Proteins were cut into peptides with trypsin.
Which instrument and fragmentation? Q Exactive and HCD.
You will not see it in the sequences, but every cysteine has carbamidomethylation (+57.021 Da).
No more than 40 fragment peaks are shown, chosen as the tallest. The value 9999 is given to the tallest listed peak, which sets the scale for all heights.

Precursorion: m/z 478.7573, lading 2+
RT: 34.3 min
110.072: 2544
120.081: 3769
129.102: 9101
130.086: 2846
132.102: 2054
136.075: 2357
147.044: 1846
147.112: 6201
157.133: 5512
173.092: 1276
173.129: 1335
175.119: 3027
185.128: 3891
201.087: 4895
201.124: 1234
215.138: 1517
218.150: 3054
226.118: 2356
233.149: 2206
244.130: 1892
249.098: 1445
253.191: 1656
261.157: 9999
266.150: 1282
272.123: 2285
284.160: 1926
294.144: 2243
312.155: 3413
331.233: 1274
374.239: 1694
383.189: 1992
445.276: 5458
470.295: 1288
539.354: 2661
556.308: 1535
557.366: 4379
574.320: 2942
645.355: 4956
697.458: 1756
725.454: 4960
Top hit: (pyro)-QSIAEAINK
Est. probability: 0.99
Mods: cyclisation to pyroglutamate on the N-terminus | Chemical formula: C41H69N11O15 | Precursor error: +2.7 ppm | Measured neutral mass: 955.500 Da
Peak annotations: y(1) +K at 147.112, y(2) +N at 261.157, y(3) +I at 374.239, y(4) +A at 445.276, y(5) +E at 574.320, y(6) +A at 645.355, b(3) +(pyro)-QSI at 312.155, b(4) +A at 383.189, y(1)-H2O at 129.102, y(1)-NH3 at 130.086, y(2)-NH3 at 244.130, y(5)-H2O at 556.308, b(3)-H2O at 294.144, a(3) at 284.160, internal-AEA at 272.123